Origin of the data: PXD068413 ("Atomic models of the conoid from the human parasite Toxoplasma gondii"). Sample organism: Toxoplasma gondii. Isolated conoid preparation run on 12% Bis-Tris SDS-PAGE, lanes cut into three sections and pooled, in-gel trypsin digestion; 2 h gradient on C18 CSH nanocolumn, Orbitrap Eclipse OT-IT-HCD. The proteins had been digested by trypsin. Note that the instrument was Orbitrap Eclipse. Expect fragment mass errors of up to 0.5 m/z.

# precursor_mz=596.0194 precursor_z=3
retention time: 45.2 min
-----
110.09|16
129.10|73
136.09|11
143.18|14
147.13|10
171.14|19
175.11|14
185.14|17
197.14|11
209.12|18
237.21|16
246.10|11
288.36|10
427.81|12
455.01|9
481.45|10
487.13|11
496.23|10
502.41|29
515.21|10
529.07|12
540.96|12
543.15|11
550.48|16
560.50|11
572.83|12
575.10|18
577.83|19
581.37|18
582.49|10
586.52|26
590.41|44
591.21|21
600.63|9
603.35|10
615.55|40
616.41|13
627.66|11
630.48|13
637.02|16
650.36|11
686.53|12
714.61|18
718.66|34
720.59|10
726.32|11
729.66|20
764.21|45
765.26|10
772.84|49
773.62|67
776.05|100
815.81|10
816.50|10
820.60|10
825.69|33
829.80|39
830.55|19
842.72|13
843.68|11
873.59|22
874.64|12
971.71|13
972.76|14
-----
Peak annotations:
m/z 772.84: y14 2+
m/z 764.21: y14-H2O 2+
m/z 590.41: parent-H2O 3+
m/z 615.55: y5
m/z 829.80: y15 2+
m/z 502.41: y4
m/z 586.52: b11 2+ or b6
m/z 729.66: y13 2+
m/z 714.61: y6
m/z 550.48: y9 2+
m/z 175.11: y1
m/z 842.72: y7
m/z 971.71: y8
m/z 616.41: y5 isotope
m/z 288.36: y2
m/z 515.21: b5
Candidate: KISGEATKEQVITILR (confident)
PTMs: none | Theoretical neutral mass: 1785.0360 Da | Intensity explained: 31% | Bond coverage: 12 of 15 | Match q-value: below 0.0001 | Residues whose order the peaks leave open: G4-E5, A6-T7, T13-I14